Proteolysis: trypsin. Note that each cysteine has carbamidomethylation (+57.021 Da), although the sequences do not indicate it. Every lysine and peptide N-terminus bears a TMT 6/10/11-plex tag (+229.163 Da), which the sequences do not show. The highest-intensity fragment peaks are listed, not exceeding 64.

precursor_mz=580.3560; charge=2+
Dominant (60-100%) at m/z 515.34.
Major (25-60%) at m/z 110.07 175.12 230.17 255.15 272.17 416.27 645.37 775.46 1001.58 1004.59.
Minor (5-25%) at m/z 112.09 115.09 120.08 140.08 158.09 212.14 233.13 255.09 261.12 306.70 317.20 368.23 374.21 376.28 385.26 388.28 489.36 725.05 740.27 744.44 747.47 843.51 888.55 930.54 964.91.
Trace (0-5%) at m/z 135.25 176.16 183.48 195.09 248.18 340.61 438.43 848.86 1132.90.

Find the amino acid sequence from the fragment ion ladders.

With a charge of 2+, the precursor at m/z 580.3560 amounts to 1158.697 Da as a neutral molecule.

Reading from the C-terminal end, the y series starts at water plus a proton (19.018):
y1 175.12: +156.10 = R
y2 272.17: +97.05 = P
y3 385.26: +113.09 = L/I
y5 645.37: +260.11 = maybe L/I + M(+15.99), or P + Y; order not shown
y6 744.44: +99.07 = V
y7 843.51: +99.07 = V
Intact peptide (MH+) less the final y ion: 316.19 = S with the terminal +229.16

Series: b; read from: N-terminus; start: a proton (1.007):
b1 317.20: +316.19 = S with the terminal +229.16
b2 416.27: +99.07 = V
b3 515.34: +99.07 = V
b5 775.46: +260.12 = maybe L/I + M(+15.99), or P + Y; order not shown
b6 888.55: +113.09 = L/I
Between the last b ion and the whole peptide (MH+ - H2O): 253.14 = maybe P + R; order not shown

From these steps alone: SVV[260.12 Da]LPR. L is written for L/I.

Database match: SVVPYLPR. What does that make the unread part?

The gap of 260.12 is PY, calculated 260.116.
Whole peptide: calculated 1158.696 Da, measured 1158.697.

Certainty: near certain, 99%
Peak assignments: 175.12 [y1+] | 272.17 [y2+] | 385.26 [y3+] | 645.37 [y5+] | 744.44 [y6+] | 843.51 [y7+] | 317.20 [b1+] | 416.27 [b2+] | 515.34 [b3+] | 775.46 [b5+] | 888.55 [b6+] | 158.09 [y1-NH3+] | 255.15 [y2-NH3+] | 368.23 [y3-NH3+] | 388.28 [a2+] | 233.13 [int PY-CO] | 261.12 [int PY] | 374.21 [int PYL] | 112.09 [immonium R-NH3] | 230.17 [whole tag]